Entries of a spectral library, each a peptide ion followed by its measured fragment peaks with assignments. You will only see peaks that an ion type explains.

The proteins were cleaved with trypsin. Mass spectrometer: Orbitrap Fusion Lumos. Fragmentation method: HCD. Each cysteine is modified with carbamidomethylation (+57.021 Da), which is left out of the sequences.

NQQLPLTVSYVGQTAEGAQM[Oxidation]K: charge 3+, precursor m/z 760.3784
226.082 10 b2-17
243.108 42 b2
294.147 20 y2
294.180 80 int(PLT-18)
312.191 73 int(PLT)
354.139 15 b3-17
371.166 74 b3
404.195 9 y3-18
405.178 13 y3-17
411.260 9 int(PLTV)
422.205 12 y3
467.222 10 b4-17
467.258 9 int(QQLP)
484.250 79 b4
486.265 28 y5-64
493.244 10 y4
498.291 10 int(PLTVS)
550.263 42 y5
615.304 13 y6-64
661.294 9 y6-18
679.305 28 y6
686.341 24 y7-64
694.385 23 b6
750.342 43 y7
767.437 100 a7
777.422 16 b7-18
778.413 8 b7-17
787.392 30 y8-64
795.432 23 b7
851.388 48 y8
876.489 16 b8-18
894.499 11 b8
963.520 29 b9-18
972.469 65 y10-64
979.443 15 y9
1018.464 13 y10-18
1019.445 18 y10-17
1036.467 94 y10
1071.534 20 y11-64
1127.569 9 b10-17
1135.536 20 y11
1234.604 9 y12-64
1298.597 12 y12
1385.635 14 y13
Match confidence: 99%